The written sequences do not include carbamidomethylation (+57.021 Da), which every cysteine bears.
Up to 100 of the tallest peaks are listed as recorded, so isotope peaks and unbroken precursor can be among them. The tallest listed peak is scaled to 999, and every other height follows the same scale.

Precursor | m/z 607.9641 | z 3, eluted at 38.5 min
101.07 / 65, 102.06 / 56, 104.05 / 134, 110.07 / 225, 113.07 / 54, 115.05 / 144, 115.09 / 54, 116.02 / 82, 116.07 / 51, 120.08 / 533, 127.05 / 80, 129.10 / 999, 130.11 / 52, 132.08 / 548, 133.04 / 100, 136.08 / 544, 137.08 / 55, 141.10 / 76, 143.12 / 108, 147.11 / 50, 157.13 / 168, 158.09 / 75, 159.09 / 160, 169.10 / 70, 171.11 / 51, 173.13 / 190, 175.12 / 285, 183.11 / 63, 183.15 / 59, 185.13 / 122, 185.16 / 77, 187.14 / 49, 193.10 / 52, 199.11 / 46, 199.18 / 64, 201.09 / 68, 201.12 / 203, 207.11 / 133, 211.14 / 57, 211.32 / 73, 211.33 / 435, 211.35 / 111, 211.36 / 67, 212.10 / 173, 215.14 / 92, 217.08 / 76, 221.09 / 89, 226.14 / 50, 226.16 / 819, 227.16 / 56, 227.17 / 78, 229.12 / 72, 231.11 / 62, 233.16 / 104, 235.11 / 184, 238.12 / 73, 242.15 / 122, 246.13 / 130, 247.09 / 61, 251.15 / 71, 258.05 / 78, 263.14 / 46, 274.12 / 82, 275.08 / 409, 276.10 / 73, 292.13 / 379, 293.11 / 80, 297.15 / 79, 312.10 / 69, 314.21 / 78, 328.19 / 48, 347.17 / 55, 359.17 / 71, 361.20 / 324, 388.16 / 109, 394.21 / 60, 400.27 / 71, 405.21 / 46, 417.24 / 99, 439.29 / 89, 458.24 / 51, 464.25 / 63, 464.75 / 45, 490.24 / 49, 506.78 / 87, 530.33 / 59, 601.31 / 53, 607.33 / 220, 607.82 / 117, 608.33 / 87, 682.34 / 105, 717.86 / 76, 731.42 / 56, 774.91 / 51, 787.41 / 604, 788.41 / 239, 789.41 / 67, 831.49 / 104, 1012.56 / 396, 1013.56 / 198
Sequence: NCLAYGMPKPTVEWR (0.99)
Mods: only the fixed ones
Precursor mass error: +0.2 ppm
Matched intensity: 33%
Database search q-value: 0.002
Source protein: Ig-like domain-containing protein (A0A1I8I158)
Peak labels:
- y6, 787.41
- imm. Y, 136.08
- b2, 275.08
- y8, 1012.56
- internal-AYG, 292.13
- y2, 361.20
- y1, 175.12
- y6 isotope, 788.41
- y8 isotope, 1013.56
- imm. W, 159.09
- imm. M, 104.05
- b3, 388.16
- y11^2, 682.34
- imm. C(cam), 133.04
- y8^2, 506.78
- b2-NH3, 258.05
- y12^2, 717.86
- y1-NH3, 158.09
- y6 2nd isotope, 789.41
- a2, 247.09
- y6^2, 394.21
- imm. E, 102.06
- imm. Y isotope, 137.08
- y3, 490.24
- internal-LAYG, 405.21

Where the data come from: Origin (species): Macrostomum lignano. Sample details: strain: DV1. Cleavage enzyme: trypsin. The instrument was Q Exactive, and the fragmentation method was HCD.